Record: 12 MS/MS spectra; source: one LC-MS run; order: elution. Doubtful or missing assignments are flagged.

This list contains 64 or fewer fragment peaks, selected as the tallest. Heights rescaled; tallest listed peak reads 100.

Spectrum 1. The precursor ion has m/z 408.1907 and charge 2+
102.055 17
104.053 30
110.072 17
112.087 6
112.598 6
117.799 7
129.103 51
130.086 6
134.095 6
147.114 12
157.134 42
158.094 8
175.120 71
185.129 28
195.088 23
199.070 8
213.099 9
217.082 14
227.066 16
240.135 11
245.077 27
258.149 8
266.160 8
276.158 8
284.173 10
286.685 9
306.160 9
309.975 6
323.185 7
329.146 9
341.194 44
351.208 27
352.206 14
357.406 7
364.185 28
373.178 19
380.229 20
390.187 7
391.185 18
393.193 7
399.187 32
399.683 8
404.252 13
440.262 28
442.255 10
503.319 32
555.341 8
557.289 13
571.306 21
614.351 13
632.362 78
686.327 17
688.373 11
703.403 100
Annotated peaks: 129.103 is y1-H2O; 341.194 is y3; 399.187 is parent-H2O^2; 104.053 is immonium M; 440.262 is y4; 245.077 is b2; 571.306 is y5; 110.072 is immonium H; 102.055 is a1; 686.327 is y6; 227.066 is b2-H2O; 217.082 is a2; 147.114 is y1; 284.173 is y2; 399.683 is parent-NH3^2; 266.160 is y2-H2O; 323.185 is y3-H2O; 130.086 is y1-NH3
Peptide candidates: {"EDMVGHK": 0.99}
PTMs: none | Bond coverage: 6 of 6

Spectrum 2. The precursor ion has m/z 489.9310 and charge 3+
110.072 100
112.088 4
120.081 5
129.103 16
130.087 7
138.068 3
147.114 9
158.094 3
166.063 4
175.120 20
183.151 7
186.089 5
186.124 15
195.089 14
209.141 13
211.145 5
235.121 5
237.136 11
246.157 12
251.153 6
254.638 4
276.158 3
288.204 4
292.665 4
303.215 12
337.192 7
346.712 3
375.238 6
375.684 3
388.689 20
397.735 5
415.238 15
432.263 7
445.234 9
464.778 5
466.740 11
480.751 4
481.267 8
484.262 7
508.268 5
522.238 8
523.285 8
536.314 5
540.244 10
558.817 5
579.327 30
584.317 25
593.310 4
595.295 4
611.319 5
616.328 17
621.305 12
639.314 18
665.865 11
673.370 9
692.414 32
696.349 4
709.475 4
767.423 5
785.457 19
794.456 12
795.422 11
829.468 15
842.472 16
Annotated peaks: none made
Peptide candidates: no peptide assigned

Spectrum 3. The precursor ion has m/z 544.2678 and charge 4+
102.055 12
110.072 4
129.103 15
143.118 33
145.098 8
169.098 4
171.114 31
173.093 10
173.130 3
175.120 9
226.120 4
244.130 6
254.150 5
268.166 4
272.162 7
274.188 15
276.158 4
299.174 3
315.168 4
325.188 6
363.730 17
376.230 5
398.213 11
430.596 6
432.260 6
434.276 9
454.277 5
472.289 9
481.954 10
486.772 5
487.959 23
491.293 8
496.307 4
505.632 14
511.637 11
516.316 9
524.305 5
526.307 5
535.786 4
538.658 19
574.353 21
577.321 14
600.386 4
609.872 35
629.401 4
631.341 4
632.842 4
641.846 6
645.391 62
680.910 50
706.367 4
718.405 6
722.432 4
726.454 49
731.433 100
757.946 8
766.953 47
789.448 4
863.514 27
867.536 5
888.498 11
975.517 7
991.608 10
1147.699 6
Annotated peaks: 577.321 is y11^2; 102.055 is immonium E; 434.276 is y8^2; 472.289 is y4; 175.120 is y1; 491.293 is y9^2; 641.846 is y12^2; 454.277 is y4-H2O; 867.536 is y8; 706.367 is y13^2; 600.386 is y5; 632.842 is y12-H2O^2
Peptide candidates: {"MLTETGEEEGDNPAVKPVTR selected as M+1": 0.90}
PTMs: none | Bond coverage: 8 of 19

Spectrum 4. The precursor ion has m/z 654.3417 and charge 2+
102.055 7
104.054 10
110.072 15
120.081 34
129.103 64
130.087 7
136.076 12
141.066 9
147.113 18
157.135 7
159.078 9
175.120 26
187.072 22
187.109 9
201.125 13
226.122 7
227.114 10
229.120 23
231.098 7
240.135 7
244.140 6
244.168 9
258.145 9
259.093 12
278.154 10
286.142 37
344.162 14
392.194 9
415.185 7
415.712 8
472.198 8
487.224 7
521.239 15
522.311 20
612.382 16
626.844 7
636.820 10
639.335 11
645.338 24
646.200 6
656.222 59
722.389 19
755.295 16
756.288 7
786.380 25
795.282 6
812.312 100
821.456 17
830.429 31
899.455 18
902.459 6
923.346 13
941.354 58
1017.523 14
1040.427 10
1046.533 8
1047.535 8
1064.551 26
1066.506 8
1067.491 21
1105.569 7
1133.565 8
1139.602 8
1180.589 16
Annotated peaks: 120.081 is immonium F; 175.120 is y1; 1064.551 is y9; 786.380 is b7; 645.338 is parent-H2O^2; 522.311 is y4; 722.389 is y6; 899.455 is b8; 821.456 is y7; 639.335 is b6-H2O; 227.114 is b2-NH3; 392.194 is y3-NH3; 1047.535 is b9+i; 1046.533 is b9; 1133.565 is b10; 487.224 is b4; 1105.569 is a10; 102.055 is immonium E; 244.140 is b2
Peptide candidates: {"SRNEVAEIFSR": 0.99}
PTMs: none | Bond coverage: 7 of 10

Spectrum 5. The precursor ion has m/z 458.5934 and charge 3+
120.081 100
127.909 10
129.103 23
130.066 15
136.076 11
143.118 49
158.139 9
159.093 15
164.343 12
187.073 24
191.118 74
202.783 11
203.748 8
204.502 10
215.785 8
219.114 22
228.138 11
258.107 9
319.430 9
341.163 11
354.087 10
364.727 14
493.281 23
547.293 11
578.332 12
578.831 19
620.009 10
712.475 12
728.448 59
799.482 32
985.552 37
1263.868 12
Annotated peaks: 120.081 is immonium F; 191.118 is a2; 728.448 is y6; 985.552 is y9; 799.482 is y7; 187.073 is internal GE; 493.281 is y9^2; 129.103 is y1-H2O; 219.114 is b2; 159.093 is immonium W; 364.727 is y6^2; 578.332 is y11^2; 341.163 is internal PGW; 258.107 is internal GEA
Peptide candidates: {"AFGLGEAPGWLKK": 0.85, "none of these": 0.15}
PTMs: none | Bond coverage: 4 of 12

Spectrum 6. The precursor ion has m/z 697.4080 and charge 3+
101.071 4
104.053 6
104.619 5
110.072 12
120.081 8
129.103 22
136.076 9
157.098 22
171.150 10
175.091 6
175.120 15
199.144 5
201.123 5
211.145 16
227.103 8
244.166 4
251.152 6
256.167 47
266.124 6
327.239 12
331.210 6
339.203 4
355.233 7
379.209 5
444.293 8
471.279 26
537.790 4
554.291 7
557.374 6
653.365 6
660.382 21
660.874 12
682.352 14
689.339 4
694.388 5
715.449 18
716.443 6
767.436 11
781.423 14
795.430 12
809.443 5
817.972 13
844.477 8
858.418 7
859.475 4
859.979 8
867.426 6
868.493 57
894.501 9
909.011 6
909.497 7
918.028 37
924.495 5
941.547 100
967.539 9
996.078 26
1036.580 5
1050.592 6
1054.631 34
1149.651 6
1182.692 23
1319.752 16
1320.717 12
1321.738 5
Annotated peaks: none made
Peptide candidates: no reliable match

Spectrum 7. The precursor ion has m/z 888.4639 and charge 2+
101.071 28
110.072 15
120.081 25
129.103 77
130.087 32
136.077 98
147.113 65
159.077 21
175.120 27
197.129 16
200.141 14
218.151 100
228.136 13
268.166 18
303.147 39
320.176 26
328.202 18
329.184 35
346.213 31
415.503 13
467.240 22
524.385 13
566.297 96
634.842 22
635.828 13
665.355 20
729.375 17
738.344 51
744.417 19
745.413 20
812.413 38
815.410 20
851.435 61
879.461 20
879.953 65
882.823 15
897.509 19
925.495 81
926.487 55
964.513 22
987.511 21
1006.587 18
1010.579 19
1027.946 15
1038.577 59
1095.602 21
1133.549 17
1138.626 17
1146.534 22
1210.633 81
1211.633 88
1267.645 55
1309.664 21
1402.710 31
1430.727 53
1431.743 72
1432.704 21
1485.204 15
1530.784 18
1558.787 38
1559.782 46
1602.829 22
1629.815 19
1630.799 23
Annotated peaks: none made
Peptide candidates: not identified

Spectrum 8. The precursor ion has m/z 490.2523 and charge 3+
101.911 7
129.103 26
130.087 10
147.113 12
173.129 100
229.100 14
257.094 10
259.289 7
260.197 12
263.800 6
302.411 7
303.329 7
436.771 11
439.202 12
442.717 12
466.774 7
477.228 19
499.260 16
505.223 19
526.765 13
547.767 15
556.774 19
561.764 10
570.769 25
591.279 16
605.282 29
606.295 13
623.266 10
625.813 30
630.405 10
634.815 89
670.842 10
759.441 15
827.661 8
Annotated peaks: 173.129 is a2; 634.815 is y11^2; 625.813 is y11-H2O^2; 129.103 is y1-H2O; 556.774 is y9^2; 499.260 is y8^2; 547.767 is y9-H2O^2; 606.295 is y10^2; 260.197 is y2; 147.113 is y1; 442.717 is y7^2; 130.087 is y1-NH3
Peptide candidates: {"SIGVDLPNFVELK and a calcium ion in place of two protons (+37.947 Da), position not fixed by the fragments": 0.90}

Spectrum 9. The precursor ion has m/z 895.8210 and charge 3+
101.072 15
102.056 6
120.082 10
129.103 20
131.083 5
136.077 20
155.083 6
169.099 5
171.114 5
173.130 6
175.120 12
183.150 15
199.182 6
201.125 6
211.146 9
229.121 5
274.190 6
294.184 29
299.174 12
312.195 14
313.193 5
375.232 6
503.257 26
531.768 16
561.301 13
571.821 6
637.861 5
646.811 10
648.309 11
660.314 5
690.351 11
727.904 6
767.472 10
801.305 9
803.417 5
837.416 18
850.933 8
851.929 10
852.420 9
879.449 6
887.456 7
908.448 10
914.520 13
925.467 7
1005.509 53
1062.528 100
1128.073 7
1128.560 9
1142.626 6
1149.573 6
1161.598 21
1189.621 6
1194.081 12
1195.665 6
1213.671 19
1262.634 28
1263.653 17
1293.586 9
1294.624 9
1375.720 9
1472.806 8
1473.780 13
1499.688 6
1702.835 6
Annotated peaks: 1062.528 is y10; 1005.509 is y9; 294.184 is internal PIT-H2O; 1262.634 is y12; 503.257 is y9^2; 1161.598 is y11; 1213.671 is b11; 837.416 is y7; 531.768 is y10^2; 183.150 is internal PI-CO; 312.195 is internal PIT; 561.301 is y5; 914.520 is b8; 175.120 is y1; 690.351 is y6; 120.082 is immonium F; 908.448 is y8; 767.472 is b7-H2O; 211.146 is internal PI; 1375.720 is y13; 571.821 is b10^2; 155.083 is internal GP; 1195.665 is b11-H2O; 173.130 is internal SI-CO; 102.056 is a1; 1142.626 is b10; 201.125 is internal SI; 375.232 is y3; 169.099 is internal AP; 229.121 is internal ID
Peptide candidates: {"EIKITSID[+14.0157]IDAPITVGPAFEGESIR": 0.80, "none of these": 0.20}

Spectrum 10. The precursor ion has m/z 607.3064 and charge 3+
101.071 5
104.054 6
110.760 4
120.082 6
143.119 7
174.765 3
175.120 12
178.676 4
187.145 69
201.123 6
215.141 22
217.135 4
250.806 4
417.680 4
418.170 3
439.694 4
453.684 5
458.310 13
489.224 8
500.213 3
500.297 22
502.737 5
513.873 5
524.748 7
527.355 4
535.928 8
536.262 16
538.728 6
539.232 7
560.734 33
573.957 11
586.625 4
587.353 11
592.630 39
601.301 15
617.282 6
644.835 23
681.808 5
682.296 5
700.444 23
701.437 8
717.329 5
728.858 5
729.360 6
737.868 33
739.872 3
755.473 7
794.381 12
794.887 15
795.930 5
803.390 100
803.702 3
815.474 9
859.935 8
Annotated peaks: 803.390 is y15^2; 187.145 is a2; 737.868 is y14^2; 700.444 is y6; 215.141 is b2; 601.301 is parent-H2O^3; 794.887 is y15-NH3^2; 458.310 is y4; 794.381 is y15-H2O^2; 175.120 is y1; 587.353 is y5; 815.474 is y7; 859.935 is y16^2; 535.928 is y15^3; 729.360 is y14-NH3^2; 104.054 is immonium M; 728.858 is y14-H2O^2
Peptide candidates: {"TLMGEPAPAVDLEALVR plus a calcium ion in place of two protons (+37.947 Da), site not determined": 0.90}

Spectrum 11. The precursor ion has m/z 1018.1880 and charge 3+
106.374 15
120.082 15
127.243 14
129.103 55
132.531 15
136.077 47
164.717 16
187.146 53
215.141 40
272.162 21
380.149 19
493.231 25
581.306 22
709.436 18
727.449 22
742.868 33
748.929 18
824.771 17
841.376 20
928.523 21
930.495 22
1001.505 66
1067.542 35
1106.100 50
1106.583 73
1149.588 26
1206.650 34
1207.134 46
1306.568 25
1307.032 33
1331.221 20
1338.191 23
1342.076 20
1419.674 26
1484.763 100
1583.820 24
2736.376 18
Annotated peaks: 1484.763 is y14; 1001.505 is y9; 187.146 is a2; 1106.100 is y21^2; 136.077 is immonium Y; 1207.134 is y23^2; 215.141 is b2; 742.868 is y14^2; 493.231 is b4; 1583.820 is y15; 1338.191 is y25^2; 581.306 is y5; 380.149 is internal TYD; 2736.376 is b25; 120.082 is immonium F
Peptide candidates: {"LTYDFN[+0.9840]SPGVVFKVPESAVGSYLYTAAR": 0.40, "LTYDFNSPGVVFKVPESAVGSYLYTAAR selected as M+1": 0.10, "none of these": 0.50}
The extra dalton could be deamidation or an isotope peak.

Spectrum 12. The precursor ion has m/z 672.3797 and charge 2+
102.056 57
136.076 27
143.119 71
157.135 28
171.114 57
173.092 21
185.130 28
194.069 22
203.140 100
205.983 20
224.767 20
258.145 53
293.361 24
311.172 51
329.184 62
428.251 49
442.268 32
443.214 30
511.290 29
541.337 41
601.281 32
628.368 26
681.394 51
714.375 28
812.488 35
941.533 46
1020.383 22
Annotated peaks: 203.140 is y2; 143.119 is a2; 329.184 is b4; 171.114 is b2; 102.056 is immonium E; 258.145 is b3; 311.172 is b4-H2O; 681.394 is b8-H2O; 428.251 is b5; 941.533 is b10; 541.337 is b6; 812.488 is b9; 443.214 is internal AIEE; 185.130 is y2-H2O; 628.368 is b7
Peptide candidates: {"AVSAVLSAIEEALA": 0.99}
PTMs: none | Bond coverage: 9 of 13

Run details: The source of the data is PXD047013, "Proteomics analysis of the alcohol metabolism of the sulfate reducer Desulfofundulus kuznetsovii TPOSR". The sample originates from Desulfofundulus sp. TPOSR. Sample details: strain: TPOSR (DSM 110707); genome: GCF_011393055.1; material: cells; treatment: lactate (20 mM) as electron donor; time: mid-exponential phase. Enzyme used for proteolysis: trypsin. MS2 spectra: HCD, acquired on Orbitrap Exploris 480.